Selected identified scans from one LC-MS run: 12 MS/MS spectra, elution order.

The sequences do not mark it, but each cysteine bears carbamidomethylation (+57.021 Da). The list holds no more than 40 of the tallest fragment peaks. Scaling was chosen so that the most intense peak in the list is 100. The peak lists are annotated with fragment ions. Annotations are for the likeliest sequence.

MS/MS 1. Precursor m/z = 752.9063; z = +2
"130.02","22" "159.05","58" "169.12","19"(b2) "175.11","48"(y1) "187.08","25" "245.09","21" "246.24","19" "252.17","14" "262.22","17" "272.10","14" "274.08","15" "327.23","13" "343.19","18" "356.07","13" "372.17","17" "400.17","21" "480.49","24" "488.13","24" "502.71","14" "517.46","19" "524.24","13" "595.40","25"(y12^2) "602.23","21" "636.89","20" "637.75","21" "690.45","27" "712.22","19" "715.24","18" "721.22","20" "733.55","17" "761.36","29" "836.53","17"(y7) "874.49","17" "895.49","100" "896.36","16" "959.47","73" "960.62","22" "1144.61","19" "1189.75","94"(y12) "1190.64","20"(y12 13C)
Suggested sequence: APM[+15.9949]PGGAAAVLLQHR, 90%
Explained intensity: 21%

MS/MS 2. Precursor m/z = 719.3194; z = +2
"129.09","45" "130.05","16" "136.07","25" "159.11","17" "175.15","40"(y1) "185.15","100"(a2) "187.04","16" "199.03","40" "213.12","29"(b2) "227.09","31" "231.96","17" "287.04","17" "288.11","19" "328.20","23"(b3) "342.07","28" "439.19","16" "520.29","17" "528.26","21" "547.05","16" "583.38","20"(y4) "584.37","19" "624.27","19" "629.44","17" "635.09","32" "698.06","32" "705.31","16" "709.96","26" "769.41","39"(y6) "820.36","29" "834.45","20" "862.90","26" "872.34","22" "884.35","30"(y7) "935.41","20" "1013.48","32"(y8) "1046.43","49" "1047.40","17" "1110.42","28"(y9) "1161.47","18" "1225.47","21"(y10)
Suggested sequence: IVDPEDADFM[+15.9949]NR, 99%
Explained intensity: 34% | Source protein: Peptide chain release factor 3 (prfC, I7F834)

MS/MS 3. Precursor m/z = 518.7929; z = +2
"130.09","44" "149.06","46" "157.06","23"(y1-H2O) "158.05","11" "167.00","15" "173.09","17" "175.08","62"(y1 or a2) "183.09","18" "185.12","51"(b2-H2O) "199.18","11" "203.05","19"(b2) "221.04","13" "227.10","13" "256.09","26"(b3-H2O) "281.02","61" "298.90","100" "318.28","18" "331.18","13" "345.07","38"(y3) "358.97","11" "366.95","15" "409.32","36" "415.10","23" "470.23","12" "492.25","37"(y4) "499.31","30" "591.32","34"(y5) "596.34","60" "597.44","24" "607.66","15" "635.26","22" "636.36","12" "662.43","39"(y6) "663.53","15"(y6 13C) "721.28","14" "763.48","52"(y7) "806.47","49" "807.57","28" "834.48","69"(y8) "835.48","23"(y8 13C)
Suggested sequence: TTATAVFGLR, 99%
Explained intensity: 40% | Source protein: Acyl-CoA thioesterase (MSMEG_0580, A0QQ02)

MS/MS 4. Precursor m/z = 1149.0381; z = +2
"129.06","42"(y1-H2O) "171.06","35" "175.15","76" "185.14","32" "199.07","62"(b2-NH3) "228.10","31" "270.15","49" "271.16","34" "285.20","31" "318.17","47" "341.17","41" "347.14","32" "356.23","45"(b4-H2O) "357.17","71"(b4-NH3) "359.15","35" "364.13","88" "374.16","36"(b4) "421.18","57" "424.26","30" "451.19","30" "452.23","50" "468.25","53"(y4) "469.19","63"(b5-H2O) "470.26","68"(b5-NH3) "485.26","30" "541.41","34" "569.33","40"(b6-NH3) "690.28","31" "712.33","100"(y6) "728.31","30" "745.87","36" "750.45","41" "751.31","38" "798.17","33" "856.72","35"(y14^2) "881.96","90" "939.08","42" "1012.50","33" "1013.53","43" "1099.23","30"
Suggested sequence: QSGTIVVEVCSQCHPFYTGK, 90%
Explained intensity: 34% | Source protein: Large ribosomal subunit protein bL31 (rpmE, A0R215)

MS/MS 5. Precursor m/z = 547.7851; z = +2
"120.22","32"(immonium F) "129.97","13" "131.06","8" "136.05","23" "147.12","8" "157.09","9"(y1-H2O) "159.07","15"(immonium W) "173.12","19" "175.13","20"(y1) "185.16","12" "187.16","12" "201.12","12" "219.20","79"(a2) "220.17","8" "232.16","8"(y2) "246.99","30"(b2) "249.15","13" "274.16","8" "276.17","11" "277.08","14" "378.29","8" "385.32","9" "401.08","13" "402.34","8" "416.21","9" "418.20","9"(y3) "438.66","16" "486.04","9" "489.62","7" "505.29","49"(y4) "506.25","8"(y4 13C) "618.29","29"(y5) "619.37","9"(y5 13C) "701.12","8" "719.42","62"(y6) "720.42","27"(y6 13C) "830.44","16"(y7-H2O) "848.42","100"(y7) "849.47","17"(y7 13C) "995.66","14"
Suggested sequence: VFETLSWGR, 99%
Explained intensity: 66%

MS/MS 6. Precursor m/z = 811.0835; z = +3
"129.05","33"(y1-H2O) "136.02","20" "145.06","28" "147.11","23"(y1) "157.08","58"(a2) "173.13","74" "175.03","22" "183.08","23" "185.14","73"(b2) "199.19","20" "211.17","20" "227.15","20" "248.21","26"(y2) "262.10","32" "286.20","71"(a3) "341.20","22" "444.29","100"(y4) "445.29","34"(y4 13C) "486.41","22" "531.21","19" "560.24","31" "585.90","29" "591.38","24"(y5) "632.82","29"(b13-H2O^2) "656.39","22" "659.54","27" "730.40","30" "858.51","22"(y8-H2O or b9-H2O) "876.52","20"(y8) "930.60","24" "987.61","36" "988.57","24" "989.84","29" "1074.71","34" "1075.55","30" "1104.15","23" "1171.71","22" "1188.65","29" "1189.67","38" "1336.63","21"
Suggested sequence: IAESAVM[+15.9949]GTHVVALCGEVFPVTK, 90%
Explained intensity: 40%

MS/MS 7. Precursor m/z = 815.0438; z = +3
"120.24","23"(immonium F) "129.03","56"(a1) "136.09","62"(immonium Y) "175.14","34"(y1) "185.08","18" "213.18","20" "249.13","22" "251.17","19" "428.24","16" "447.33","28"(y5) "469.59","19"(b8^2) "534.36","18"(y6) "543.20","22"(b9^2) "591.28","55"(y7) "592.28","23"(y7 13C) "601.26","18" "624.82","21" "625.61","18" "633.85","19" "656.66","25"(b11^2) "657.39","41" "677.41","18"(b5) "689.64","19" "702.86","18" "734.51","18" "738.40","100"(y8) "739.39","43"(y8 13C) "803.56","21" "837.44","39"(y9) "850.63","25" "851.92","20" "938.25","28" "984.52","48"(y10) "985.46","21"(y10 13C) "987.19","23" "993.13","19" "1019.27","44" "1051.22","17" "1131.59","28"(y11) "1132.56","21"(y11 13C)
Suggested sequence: RYVEEM[+15.9949]GGM[+15.9949]NLFFVFGSGGSAR, 99%
Explained intensity: 59% | Source protein: Branched-chain-amino-acid aminotransferase (ilvE, A0R066)

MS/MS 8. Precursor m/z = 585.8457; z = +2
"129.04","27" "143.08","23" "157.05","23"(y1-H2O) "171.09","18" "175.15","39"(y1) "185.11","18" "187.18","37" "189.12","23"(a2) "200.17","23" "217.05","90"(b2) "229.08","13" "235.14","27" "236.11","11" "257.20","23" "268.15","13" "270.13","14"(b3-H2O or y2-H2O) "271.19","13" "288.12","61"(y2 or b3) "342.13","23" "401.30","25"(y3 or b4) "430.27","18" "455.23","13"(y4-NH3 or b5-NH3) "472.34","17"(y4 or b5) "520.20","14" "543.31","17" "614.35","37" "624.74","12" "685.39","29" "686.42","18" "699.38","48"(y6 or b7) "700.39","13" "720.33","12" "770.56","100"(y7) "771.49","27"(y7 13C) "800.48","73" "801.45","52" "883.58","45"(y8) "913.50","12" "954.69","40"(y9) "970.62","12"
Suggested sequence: TDALANIALLR, 99%
Explained intensity: 49% | Source protein: EthD domain-containing protein (MSMEI_3487, I7FEQ8)

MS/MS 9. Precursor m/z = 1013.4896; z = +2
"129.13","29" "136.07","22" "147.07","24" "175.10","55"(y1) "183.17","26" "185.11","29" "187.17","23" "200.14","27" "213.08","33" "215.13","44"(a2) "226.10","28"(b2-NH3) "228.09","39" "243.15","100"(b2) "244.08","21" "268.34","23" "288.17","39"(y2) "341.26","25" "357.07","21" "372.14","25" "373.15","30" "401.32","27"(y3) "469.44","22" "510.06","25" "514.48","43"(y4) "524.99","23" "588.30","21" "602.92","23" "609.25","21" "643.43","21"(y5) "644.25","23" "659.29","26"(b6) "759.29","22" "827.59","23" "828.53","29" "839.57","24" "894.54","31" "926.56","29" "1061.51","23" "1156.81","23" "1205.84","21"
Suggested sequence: LEVSDDM[+15.9949]TESM[+15.9949]LELLLR, 90%
Explained intensity: 33% | Source protein: Polyphosphate kinase (ppk, A0QUZ3)

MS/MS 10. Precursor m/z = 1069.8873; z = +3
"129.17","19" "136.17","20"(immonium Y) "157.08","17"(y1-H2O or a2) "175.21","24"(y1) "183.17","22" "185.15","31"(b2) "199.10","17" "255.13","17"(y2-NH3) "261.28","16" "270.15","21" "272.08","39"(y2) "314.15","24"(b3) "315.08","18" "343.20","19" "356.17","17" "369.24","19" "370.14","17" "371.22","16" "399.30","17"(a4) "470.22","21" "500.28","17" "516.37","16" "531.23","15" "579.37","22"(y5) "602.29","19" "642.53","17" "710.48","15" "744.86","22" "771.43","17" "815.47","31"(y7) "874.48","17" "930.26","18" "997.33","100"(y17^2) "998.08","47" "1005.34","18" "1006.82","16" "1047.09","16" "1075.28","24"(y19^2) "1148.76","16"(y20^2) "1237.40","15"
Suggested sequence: LAELGVTEVFGVPGDYQLEFLDHVVAHPR, 90%
Explained intensity: 43% | Source protein: Alpha-keto-acid decarboxylase (kdc, A0R480)

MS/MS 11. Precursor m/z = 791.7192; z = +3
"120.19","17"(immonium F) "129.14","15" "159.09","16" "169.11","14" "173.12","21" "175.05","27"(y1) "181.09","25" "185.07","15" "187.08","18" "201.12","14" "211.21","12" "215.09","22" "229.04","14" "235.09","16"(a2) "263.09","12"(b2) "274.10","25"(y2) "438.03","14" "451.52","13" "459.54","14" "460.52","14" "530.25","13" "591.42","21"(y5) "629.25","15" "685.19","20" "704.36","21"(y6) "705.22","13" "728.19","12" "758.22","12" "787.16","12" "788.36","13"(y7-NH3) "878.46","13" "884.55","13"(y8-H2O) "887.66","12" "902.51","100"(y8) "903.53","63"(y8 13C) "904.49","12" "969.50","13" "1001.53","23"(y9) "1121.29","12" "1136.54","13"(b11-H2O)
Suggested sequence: FDVEAGSDFVSFAVPTIMGEVR, 90%
Explained intensity: 48% | Source protein: RNA polymerase sigma-F factor (MSMEG_1804, A0QTD8)

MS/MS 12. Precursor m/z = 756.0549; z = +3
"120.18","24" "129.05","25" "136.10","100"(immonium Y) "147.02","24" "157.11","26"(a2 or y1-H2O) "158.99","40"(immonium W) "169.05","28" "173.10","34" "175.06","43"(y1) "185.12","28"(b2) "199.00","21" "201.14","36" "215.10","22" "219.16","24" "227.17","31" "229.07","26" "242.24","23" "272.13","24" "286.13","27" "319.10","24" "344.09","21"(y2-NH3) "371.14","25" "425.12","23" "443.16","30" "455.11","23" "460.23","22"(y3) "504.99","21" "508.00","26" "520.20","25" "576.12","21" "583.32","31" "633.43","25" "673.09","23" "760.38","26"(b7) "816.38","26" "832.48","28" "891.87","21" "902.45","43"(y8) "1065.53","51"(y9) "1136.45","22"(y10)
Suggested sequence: ALYAEVLEQLAYGAENAVWR, 90%
Explained intensity: 36% | Source protein: Linear primary-alkylsulfatase (MSMEG_6339, A0R5W9)

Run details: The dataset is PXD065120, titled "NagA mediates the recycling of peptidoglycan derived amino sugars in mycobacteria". Species sampled: Mycolicibacterium smegmatis. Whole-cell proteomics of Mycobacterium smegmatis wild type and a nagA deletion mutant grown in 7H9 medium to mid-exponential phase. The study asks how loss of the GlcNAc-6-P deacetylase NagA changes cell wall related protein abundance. Cells grown in 7H9 to OD600 0.8, lysed by lysozyme, bead-beating and sonication; proteins run briefly on SDS-PAGE, in-gel trypsin digestion; nanoLC on Orbitrap Fusion, HCD, label-free. Experimental condition: material: whole cells; medium: Middlebrook 7H9; time: mid-exponential phase (OD600 0.8); genotype: nagA deletion mutant. Proteins were subjected to digestion with trypsin. Acquisition was done on Orbitrap Fusion. The fragment scans are low resolution (about ±0.5 m/z).